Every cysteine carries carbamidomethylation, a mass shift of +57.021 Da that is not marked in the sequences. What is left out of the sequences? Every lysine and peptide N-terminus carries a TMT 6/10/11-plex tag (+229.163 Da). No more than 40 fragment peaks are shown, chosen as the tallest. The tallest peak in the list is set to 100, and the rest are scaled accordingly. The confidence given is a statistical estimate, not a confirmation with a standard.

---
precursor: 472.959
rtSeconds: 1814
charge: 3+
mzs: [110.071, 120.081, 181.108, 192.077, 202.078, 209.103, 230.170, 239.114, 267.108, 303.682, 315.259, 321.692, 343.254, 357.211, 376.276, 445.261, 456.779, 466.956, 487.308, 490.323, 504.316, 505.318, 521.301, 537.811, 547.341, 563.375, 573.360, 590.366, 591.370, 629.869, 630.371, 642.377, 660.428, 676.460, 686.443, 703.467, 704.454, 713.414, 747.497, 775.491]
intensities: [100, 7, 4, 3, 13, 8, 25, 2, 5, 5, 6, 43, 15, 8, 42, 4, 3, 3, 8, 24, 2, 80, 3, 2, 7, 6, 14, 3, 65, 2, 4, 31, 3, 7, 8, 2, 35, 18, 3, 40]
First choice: IFTIAHEK 99%
Modifications: only the fixed ones
Theoretical neutral mass: 1415.8542 Da
Intensity explained: 93%
Bond coverage: 7 of 7
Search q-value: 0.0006
Protein: N-acetyltransferase domain-containing protein (EU348_11870, A0A411DNG1)
Protein positions: 181-188
Neutral mass: 1415.855 Da
Stretches of unproven order: none
Peaks accounted for: 376.28: y1, 505.32: y2, 642.38: y3, 321.69: y3 2+, 713.41: y4, 357.21: y4 2+, 537.81: y7 2+, 343.25: b1, 490.32: b2, 591.37: b3, 704.45: b4, 775.49: b5, 456.78: b6 2+, 521.30: b7 2+, 487.31: y2-H2O, 573.36: b3-H2O, 686.44: b4-H2O, 315.26: a1, 563.38: a3, 676.46: a4, 747.50: a5, 466.96: precursor-H2O 3+, 181.11: internal AH-CO, 209.10: internal AH, 239.11: internal HE-CO, 267.11: internal HE, 110.07: imm. H, 120.08: imm. F, 230.17: whole tag

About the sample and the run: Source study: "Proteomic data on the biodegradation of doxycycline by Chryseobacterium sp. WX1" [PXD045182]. Material from Chryseobacterium sp. P567 was analysed. Sample details: strain: WX1; material: cells; time: 24 h; medium: doxycycline degradation medium. The protease used was trypsin. Fragmentation: HCD; instrument: Orbitrap Exploris 480.